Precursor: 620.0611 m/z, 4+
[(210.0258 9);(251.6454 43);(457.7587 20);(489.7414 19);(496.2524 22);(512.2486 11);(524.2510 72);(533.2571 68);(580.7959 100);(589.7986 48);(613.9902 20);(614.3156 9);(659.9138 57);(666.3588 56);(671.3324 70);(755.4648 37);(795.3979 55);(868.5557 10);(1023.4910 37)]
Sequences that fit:
  RIAGQDHEASLYLPMEGLASYR [90%]
PTMs: none | Elemental formula: C108H169N31O34S | Theoretical neutral mass: 2476.2169 Da | Error: -0.6 ppm | Cleavages seen: 8 of 21 | Organism: Pseudomonas putida | Neutral mass: 2476.215 Da
Assigned peaks:
y4	496.25
y6	666.36
y7	795.40
y9	1023.49
y9²⁺	512.25
b9²⁺	489.74
b10²⁺	533.26
b11²⁺	589.80
b12²⁺	671.33
b10-H2O²⁺	524.25
b11-H2O²⁺	580.80

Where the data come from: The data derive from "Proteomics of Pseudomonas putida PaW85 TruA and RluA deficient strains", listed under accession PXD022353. Source organism: Pseudomonas putida KT2440. Cells grown in M9 glucose + casamino acids to mid-log (OD580 ~1.0); whole-cell proteome trypsin digested; label-free LC-MS/MS on Agilent 1200 nanoLC with LTQ Orbitrap XL; MaxQuant/Perseus quantification. Sample details: strain: PaW85 (KT2440 isogenic); material: whole cells; genotype: rluA deletion; medium: M9 glucose + casamino acids; time: mid-log phase. The peptides come from proteins digested with trypsin. Note that the instrument was LTQ Orbitrap XL.